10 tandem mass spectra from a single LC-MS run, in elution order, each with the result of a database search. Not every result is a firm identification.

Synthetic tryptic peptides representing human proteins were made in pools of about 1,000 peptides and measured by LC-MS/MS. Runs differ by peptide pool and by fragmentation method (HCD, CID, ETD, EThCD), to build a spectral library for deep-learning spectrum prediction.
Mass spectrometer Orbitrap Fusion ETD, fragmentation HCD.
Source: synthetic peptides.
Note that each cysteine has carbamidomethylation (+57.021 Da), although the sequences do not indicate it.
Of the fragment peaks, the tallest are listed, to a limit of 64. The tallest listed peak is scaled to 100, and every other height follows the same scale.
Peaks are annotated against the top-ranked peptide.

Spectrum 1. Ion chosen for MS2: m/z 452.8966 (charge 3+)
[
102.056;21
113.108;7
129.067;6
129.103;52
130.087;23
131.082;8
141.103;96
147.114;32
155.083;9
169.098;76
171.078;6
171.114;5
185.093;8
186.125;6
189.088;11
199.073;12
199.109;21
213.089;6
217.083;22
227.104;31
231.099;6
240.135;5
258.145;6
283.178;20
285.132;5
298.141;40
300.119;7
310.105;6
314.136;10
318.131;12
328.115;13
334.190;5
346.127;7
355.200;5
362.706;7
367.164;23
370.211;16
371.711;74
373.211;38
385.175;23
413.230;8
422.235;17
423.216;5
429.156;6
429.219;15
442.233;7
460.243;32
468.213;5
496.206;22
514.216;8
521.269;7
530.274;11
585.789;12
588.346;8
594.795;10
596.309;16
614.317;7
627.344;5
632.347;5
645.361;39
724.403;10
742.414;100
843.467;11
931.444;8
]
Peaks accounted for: imm E 102.056, y1-18 129.103, y1-17 130.087, a2 141.103, y1 147.114, internal PG 155.083, b2 169.098, internal TP-28 171.114, internal SP 185.093, internal GK 186.125, internal ES-28 189.088, internal ES-18 199.073, internal TP 199.109, internal ET-18 213.089, internal ES 217.083, internal PE 227.104, internal ET 231.099, y2-18 258.145, internal PGK 283.178, b3 298.141, internal SET-18 300.119, internal SPE 314.136, internal SET 318.131, internal ESE-18 328.115, internal ESE 346.127, y3-18 355.200, y7-18(2+) 362.706, b4-18 367.164, internal PGKS 370.211, y7(2+) 371.711, y3 373.211, b4 385.175, y8-18(2+) 413.230, y8(2+) 422.235, y4-18 442.233, y4 460.243, b5-18 496.206, b5 514.216, y10-18(2+) 521.269, y10(2+) 530.274, y11-18(2+) 585.789, y11(2+) 594.795, internal PGKSPE 596.309, y6-18 627.344, y6 645.361, y7-18 724.403, y7 742.414, y8 843.467
Candidate peptides:
1. [Delta:H(2)C(2)]-AAESETPGKSPEK (fairly confident, 90%)
Calculated mass: 1355.6569 Da; Bonds covered: 9 of 12

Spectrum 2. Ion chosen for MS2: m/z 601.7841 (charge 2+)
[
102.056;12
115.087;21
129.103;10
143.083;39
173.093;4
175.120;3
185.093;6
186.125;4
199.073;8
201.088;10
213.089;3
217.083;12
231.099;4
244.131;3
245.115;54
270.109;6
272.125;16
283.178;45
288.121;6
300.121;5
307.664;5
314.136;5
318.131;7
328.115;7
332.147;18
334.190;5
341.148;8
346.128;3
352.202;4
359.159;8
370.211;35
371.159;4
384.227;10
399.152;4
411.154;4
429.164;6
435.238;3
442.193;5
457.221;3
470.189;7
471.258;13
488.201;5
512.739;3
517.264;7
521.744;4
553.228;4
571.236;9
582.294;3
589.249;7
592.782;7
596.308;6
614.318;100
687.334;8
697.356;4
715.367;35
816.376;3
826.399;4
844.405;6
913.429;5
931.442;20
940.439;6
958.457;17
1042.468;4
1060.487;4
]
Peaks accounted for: imm E 102.056, a2 115.087, b2 143.083, internal AE-28 173.093, internal SP 185.093, internal GK 186.125, internal ES-18 199.073, internal AE 201.088, internal ET-18 213.089, internal ES 217.083, internal ET 231.099, a3 244.131, y2 245.115, internal AES-18 270.109, b3 272.125, internal PGK 283.178, internal AES 288.121, internal SET-18 300.121, y6(2+) 307.664, y3-18 314.136, internal SET 318.131, internal ESE-18 328.115, y3 332.147, b4-18 341.148, internal ESE 346.128, b4 359.159, internal PGKS 370.211, internal TPGK 384.227, y9-18(2+) 457.221, b5-18 470.189, b5 488.201, y5 517.264, y10-18(2+) 521.744, b6-18 571.236, b6 589.249, prec-18(2+) 592.782, y6-18 596.308, y6 614.318, y7-18 697.356, y7 715.367, y8-18 826.399, y8 844.405, y9-18 913.429, y9 931.442, b10-18 940.439, b10 958.457, y10-18 1042.468, y10 1060.487
Candidate peptides:
1. AAESETPGKSPE (confident, 99%)
Calculated mass: 1201.5463 Da; Bonds covered: 8 of 11; Specificity: one end was not made by the enzyme

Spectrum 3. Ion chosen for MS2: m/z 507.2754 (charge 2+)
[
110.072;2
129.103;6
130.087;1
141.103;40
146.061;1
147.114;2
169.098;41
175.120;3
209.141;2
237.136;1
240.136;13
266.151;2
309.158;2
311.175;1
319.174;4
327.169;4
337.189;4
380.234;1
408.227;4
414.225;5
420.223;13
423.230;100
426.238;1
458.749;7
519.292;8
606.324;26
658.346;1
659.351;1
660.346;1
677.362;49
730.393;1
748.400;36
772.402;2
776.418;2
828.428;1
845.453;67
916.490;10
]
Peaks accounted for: a2 141.103, b2 169.098, y1 175.120, internal APA 240.136, b3 266.151, internal APAA 311.175, y3 319.174, internal PAAS 327.169, b4 337.189, a5 380.234, b5 408.227, y9-18(2+) 414.225, y4 420.223, y9(2+) 423.230, internal PAASV 426.238, y10(2+) 458.749, y5 519.292, y6 606.324, y7-18 659.351, y7 677.362, y8-18 730.393, y8 748.400, y9-17 828.428, y9 845.453, y10 916.490
Candidate peptides:
1. PAPAASVTGSR (confident, 99%)
Calculated mass: 1012.5302 Da; Bonds covered: 9 of 10; Specificity: one end was not made by the enzyme

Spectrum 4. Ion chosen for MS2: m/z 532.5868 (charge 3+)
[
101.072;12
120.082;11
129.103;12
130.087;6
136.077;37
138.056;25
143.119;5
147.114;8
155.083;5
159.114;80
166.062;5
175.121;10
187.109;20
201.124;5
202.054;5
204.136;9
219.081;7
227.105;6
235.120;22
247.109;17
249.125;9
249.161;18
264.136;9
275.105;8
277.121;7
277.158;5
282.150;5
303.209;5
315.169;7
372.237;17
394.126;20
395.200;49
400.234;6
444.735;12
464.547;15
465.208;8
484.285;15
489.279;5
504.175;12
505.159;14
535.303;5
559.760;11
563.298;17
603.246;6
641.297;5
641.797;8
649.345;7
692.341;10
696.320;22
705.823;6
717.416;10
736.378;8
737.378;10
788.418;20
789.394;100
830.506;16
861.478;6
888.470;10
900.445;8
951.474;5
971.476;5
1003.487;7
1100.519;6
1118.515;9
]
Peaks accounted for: imm Q 101.072, imm Y 136.077, a2 159.114, y1 175.121, b2 187.109, internal PE 227.105, y4(2+) 282.150, b3 315.169, internal YDD 394.126, y6(2+) 395.200, y3 400.234, y7(2+) 444.735, y9(2+) 559.760, y4 563.298, y10(2+) 641.297, y10(2+)+i 641.797, y5 692.341, y11-18(2+) 696.320, y6 789.394, y7 888.470, y8 1003.487, y9-18 1100.519, y9 1118.515
Candidate peptides:
1. SVQYDDVPEYKD[Dehydrated]R (fairly confident, 90%)
Calculated mass: 1594.7264 Da; Bonds covered: 10 of 12

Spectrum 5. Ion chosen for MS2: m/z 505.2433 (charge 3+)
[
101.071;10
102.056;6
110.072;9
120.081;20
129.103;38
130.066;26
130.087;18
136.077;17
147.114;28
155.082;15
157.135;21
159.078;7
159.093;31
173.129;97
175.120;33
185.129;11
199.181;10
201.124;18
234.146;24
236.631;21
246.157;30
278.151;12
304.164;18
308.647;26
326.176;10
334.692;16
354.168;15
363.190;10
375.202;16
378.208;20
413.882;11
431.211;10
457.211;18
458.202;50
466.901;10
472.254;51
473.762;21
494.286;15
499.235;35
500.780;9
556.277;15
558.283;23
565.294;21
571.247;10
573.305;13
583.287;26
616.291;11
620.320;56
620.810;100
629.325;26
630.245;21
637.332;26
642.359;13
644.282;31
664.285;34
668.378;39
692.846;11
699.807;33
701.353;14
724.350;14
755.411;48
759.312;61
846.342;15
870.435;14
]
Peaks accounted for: imm E 102.056, imm W 159.093, y1 175.120, y4(2+) 236.631, y2 246.157, y5(2+) 278.151, y6-17(2+) 326.176, y6(2+) 334.692, y3 375.202, y7(2+) 378.208, b4 458.202, y12(3+) 466.901, y4 472.254, prec-18(3+) 499.235, a5 616.291, b5 644.282, y6 668.378, y7 755.411, b6 759.312, b7 846.342, y8 870.435
Candidate peptides:
1. DRGEWDSLT[Dehydrated]PEAR (tentative, 55%)
2. DRGEWDS[Dehydrated]LTPEAR (doubtful, 10%)
3. other (doubtful, 35%)

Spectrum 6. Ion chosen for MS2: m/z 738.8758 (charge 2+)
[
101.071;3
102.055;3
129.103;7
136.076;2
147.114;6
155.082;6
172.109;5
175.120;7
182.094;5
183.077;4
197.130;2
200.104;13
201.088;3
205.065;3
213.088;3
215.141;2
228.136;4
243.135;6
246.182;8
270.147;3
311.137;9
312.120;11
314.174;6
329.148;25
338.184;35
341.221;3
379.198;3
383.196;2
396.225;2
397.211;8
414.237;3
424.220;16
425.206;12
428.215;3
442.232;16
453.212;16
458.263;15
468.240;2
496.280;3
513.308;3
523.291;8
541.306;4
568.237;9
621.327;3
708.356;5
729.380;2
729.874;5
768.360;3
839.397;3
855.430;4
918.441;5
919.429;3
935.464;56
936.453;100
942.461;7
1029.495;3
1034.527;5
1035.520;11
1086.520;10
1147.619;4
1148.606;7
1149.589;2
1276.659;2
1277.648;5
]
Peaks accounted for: a1 101.071, imm E 102.055, imm Y 136.076, a2 172.109, y1 175.120, b2-18 182.094, b2-17 183.077, internal VP 197.130, b2 200.104, internal AE 201.088, internal EL-28 215.141, internal EL 243.135, internal PAT 270.147, b3-18 311.137, b3-17 312.120, internal AEL 314.174, b3 329.148, y2 338.184, a4 414.237, b4-18 424.220, b4-17 425.206, b4 442.232, y3 453.212, a5 513.308, b5-18 523.291, b5 541.306, y4 568.237, b6-17 621.327, prec-18(2+) 729.874, y6 768.360, y7 839.397, y8-18 918.441, y8-17 919.429, y8 936.453, y9 1035.520, y10 1148.606, y11 1277.648
Candidate peptides:
1. QAELVPATVN[Deamidated]DYR (confident, 99%)
Calculated mass: 1475.7256 Da; Bonds covered: 10 of 12

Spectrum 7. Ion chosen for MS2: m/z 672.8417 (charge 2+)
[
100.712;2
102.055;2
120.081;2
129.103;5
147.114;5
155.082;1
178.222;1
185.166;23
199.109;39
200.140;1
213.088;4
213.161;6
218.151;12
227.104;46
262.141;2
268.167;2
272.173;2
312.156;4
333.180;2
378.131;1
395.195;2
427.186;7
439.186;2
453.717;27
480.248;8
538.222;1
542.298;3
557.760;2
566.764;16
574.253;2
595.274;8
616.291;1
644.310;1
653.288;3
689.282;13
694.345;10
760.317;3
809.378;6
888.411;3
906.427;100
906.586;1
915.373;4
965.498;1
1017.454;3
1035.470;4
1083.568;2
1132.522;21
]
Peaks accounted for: imm E 102.055, imm F 120.081, y1-18 129.103, y1 147.114, a2 185.166, internal PE-28 199.109, y2-18 200.140, internal PD 213.088, b2 213.161, y2 218.151, internal PE 227.104, internal PDV 312.156, y3 333.180, internal DFD 378.131, internal PDVD 427.186, internal PEPD 439.186, y8(2+) 453.717, y4 480.248, y10-18(2+) 557.760, y10(2+) 566.764, internal PDVDF 574.253, y5 595.274, internal PEPDVD 653.288, internal PDVDFD 689.282, y6 694.345, y7 809.378, y8-18 888.411, y8 906.427, y9-18 1017.454, y9 1035.470, y10 1132.522
Candidate peptides:
1. IVPEPDVDFDAK (confident, 99%)
Calculated mass: 1343.6609 Da; Bonds covered: 10 of 11; Specificity: one end was not made by the enzyme

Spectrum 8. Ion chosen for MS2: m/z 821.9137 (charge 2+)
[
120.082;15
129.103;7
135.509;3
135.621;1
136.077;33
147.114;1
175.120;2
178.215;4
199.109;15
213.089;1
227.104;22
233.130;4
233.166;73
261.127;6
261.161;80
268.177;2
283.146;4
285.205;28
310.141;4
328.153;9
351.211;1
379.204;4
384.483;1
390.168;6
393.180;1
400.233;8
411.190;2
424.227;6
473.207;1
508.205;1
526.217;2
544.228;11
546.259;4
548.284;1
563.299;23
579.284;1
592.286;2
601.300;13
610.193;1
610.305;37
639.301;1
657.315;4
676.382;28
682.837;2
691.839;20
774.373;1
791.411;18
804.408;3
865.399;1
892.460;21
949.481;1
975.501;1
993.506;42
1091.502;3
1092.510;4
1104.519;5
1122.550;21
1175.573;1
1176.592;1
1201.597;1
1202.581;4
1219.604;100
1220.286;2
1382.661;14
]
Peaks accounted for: no ion series assigned
Candidate peptides: unassigned

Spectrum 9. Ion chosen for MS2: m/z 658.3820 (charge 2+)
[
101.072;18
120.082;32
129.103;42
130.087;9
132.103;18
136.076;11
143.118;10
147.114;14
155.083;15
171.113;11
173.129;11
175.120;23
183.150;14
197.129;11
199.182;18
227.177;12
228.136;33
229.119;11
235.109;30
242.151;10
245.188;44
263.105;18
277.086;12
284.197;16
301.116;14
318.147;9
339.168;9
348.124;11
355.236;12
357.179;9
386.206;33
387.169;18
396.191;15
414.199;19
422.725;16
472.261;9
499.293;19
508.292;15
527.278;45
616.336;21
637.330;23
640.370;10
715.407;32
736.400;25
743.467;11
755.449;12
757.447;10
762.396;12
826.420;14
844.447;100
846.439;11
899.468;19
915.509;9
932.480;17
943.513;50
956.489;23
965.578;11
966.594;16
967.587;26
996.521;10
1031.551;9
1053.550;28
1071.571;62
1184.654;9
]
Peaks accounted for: imm Q 101.072, y1 132.103, y2-18 227.177, y2 245.188, internal EVQ-18 339.168, y3-18 355.236, internal EVQ 357.179, b8(2+) 422.725, b9(2+) 472.261, b10-18(2+) 527.278, b6 616.336, b7 715.407, b8 844.447, y8-17 899.468, a9 915.509, b9 943.513, b10-18 1053.550, b10 1071.571, b11 1184.654
Candidate peptides:
1. KLSASEVEVQLI (confident, 99%)
Calculated mass: 1314.7395 Da; Bonds covered: 6 of 11; Specificity: one end was not made by the enzyme

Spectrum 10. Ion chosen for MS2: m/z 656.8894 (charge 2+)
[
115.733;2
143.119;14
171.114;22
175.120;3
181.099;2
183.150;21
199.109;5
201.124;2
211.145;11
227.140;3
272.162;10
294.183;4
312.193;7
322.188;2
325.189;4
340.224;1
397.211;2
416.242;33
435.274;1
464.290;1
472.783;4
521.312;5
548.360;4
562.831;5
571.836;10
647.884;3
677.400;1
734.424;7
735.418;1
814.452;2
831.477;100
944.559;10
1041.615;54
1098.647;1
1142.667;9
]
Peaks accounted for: a2 143.119, b2 171.114, internal TP-18 181.099, internal PL-28 183.150, internal TP 199.109, internal VT 201.124, internal PL 211.145, b3 272.162, internal TPL-18 294.183, internal TPL 312.193, y7(2+) 416.242, b5-18 464.290, y8(2+) 472.783, y10-18(2+) 562.831, y10(2+) 571.836, prec-18(2+) 647.884, y6 734.424, y6+i 735.418, y7-17 814.452, y7 831.477, y8 944.559, y9 1041.615, y10 1142.667
Candidate peptides:
1. AVTPLPRGELLF (tentative, 45%)
2. AVTPLRPGELLF (doubtful, 15%)
3. other (tentative, 40%)